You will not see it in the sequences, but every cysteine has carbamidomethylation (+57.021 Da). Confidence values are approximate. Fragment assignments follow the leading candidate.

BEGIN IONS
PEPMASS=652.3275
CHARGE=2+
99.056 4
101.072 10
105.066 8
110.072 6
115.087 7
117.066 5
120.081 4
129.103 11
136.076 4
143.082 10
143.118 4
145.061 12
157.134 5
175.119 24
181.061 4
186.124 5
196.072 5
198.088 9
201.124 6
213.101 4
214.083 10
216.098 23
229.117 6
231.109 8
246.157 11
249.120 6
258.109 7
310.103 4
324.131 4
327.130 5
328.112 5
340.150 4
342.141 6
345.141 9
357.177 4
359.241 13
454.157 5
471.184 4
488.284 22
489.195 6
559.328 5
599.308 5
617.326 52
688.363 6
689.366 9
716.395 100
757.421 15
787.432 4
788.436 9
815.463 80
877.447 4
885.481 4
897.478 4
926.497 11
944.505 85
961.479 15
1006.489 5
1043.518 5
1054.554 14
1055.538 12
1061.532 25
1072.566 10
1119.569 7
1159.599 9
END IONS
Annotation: y1 +R at 175.119 | y2 +A at 246.157 | y3 +L at 359.241 | y4 +E at 488.284 | y5 +E at 617.326 | y6 +V at 716.395 | y7 +V at 815.463 | y8 +E at 944.505 | y9 +Q at 1072.566 | y10 +S at 1159.599 | b2 +GS at 145.061 | b5 +SQE at 489.195 | y8-H2O at 926.497 | y9-H2O at 1054.554 | y9-NH3 at 1055.538 | b3-H2O at 214.083 | b4-H2O at 342.141 | b5-H2O at 471.184 | a2 at 117.066 | int SQ-H2O at 198.088 | int EV-CO at 201.124 | int SQ at 216.098 | int EV at 229.117 | int QE at 258.109 | int SQE-H2O at 327.130 | int SQE at 345.141 | int QEV at 357.177 | immonium Q at 101.072
Peptide: GSSQEVVEELAR
Match probability: 99%
Formula: C53H90N16O22 | Calculated mass: 1302.6416 Da | Precursor error: -0.9 ppm | Explained intensity: 71% | Protein match: Ornithine carbamoyltransferase (argF, A0ABY3YWB8) | Taxon: Streptomyces rimosus | Neutral mass: 1302.640 Da | Residues whose order the peaks leave open: G1-S2

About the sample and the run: Sample source (organism): Streptomyces rimosus subsp. rimosus. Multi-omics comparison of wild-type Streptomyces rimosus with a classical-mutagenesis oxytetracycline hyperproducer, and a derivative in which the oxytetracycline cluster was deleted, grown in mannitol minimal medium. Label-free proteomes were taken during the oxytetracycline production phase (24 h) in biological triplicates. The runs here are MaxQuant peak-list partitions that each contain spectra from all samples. Recorded for this sample: material: cells. Digestion enzyme: trypsin. Measured on Q Exactive HF. Where isotope peaks gave a fragment's charge, it was converted to its singly charged m/z.